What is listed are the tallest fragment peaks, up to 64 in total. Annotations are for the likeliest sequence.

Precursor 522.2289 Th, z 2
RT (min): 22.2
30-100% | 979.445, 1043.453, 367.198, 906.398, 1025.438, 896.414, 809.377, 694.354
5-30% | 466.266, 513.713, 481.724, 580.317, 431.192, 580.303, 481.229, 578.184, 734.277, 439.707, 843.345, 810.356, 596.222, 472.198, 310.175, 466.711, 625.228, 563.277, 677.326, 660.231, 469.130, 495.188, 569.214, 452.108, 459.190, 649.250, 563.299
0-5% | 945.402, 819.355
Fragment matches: 310.175: y2, 367.198: y3, 466.266: y4, 580.303: y5, 694.354: y6, 809.377: y7, 896.414: y8, 578.184: b5, 734.277: b7, 563.277: y5-NH3, 677.326: y6-NH3, 439.707: y8-H2O++, 660.231: b6-NH3, 513.713: p-NH3++
Proposed peptide: M(ox)SDNNVGYK
Assignment confidence: almost certain, 99%
Alternatives: n/a
Elemental formula: C42H66N12O17S
Monoisotopic mass: 1042.4390 Da
Cleavages seen: 7 of 8
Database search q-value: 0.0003

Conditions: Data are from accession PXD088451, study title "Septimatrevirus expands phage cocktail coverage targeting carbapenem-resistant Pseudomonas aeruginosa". Protease used: trypsin. Data acquired on timsTOF HT.